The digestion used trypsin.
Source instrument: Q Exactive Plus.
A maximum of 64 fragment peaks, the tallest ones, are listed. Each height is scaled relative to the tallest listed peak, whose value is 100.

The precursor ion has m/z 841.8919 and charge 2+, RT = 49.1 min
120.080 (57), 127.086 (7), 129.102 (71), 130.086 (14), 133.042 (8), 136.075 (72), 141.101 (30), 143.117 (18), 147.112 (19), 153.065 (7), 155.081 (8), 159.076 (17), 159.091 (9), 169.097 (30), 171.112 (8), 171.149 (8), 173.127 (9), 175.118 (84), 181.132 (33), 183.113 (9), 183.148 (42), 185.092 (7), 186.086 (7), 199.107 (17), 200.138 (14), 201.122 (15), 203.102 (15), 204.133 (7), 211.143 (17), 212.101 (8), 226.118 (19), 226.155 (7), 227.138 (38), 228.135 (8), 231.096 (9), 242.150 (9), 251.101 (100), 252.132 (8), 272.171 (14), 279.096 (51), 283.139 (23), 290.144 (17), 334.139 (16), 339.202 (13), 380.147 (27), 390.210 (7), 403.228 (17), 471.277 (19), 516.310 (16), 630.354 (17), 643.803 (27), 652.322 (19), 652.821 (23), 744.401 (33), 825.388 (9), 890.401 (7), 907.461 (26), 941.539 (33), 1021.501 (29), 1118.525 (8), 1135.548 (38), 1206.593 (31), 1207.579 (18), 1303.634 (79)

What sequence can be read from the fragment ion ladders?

Precursor (2+) at m/z 841.8919: neutral mass 1681.769 Da.

y ions read from the C-terminal end; the starting point is water plus a proton (19.018):
y1 175.118: +156.100 = R
y2 290.144: +115.026 = D
y3 403.228: +113.084 = L/I
y4 516.310: +113.082 = L/I
y5 630.354: +114.044 = N
y6 744.401: +114.047 = N
y7 907.461: +163.060 = Y
y8 1021.501: +114.040 = N
y9 1135.548: +114.047 = N
y10 1206.593: +71.045 = A
y11 1303.634: +97.041 = P
MH+ exceeds the last y ion by 379.14, corresponding to residues not identified by this step

Reading from the N-terminal end, the b series starts at a proton (1.007):
b2 279.096: +278.089 = a mass that would fit D + Y, or M + M(+15.99)
b3 380.147: +101.051 = T

Sequence with mass gaps: [278.089 Da]TPANNYNNLLDR. Mass does not tell L from I, so L stands for either.

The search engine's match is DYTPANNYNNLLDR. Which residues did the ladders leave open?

278.089 Da is DY, whose residues add up to 278.090.
Calculated mass 1681.770 Da; observed 1681.769 Da.

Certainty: firm
Fragment ions:
ion	m/z
imm. Y	136.075
internal-PA-CO	141.101
internal-PA	169.097
internal-TP-CO	171.112
y1	175.118
internal-AN	186.086
internal-TP	199.107
internal-NL-CO	200.138
internal-NL	228.135
a2	251.101
b2	279.096
internal-PAN	283.139
y2	290.144
b3	380.147
y3	403.228
y4	516.310
y5	630.354
y11-NH3++	643.803
y11++	652.322
y11++ 13C	652.821
y6	744.401
y7	907.461
y8	1021.501
y9-NH3	1118.525
y9	1135.548
y10	1206.593
y11	1303.634